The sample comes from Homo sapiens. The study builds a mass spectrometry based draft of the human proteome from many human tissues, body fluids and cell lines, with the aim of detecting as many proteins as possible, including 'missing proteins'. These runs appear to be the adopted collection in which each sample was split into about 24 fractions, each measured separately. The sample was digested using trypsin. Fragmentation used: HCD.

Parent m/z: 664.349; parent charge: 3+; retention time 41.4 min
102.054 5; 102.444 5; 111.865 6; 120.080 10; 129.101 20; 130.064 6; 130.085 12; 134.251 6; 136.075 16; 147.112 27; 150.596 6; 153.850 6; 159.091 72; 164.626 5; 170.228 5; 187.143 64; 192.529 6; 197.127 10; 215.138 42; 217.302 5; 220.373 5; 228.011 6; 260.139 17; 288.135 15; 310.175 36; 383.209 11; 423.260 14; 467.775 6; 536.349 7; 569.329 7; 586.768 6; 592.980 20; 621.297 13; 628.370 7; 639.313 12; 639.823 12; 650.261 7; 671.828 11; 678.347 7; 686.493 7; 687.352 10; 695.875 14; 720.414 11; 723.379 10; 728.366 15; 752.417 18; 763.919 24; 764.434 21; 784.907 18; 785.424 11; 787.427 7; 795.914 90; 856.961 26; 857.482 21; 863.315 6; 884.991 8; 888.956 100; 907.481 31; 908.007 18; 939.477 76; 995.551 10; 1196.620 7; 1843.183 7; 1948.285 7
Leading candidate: ITWSIIREHM(+15.99)GDILYK
How sure: high
Other contenders: -
Mods: oxidation on M10
Calculated monoisotopic mass: 1990.0346 Da
Bond coverage: 8 of 15
Protein match: V-type proton ATPase catalytic subunit A (ATP6V1A, P38606)
Order taken from the database: S4-I6, R7-D12
Marked peaks: 102.054 = immonium E | 129.101 = y1-H2O | 130.085 = y1-NH3 | 136.075 = immonium Y | 147.112 = y1 | 159.091 = immonium W | 187.143 = a2 | 197.127 = b2-H2O | 215.138 = b2 | 260.139 = int TW-CO | 288.135 = int TW | 310.175 = y2 | 383.209 = b3-H2O | 423.260 = y3 | 536.349 = y4 | 639.313 = y10^2+ | 687.352 = y11-NH3^2+ | 763.919 = y13-CH4SO^2+ | 784.907 = b13^2+ | 795.914 = y13^2+ | 856.961 = y14-CH4SO^2+ | 888.956 = y14^2+ | 907.481 = y15-CH4SO^2+ | 939.477 = y15^2+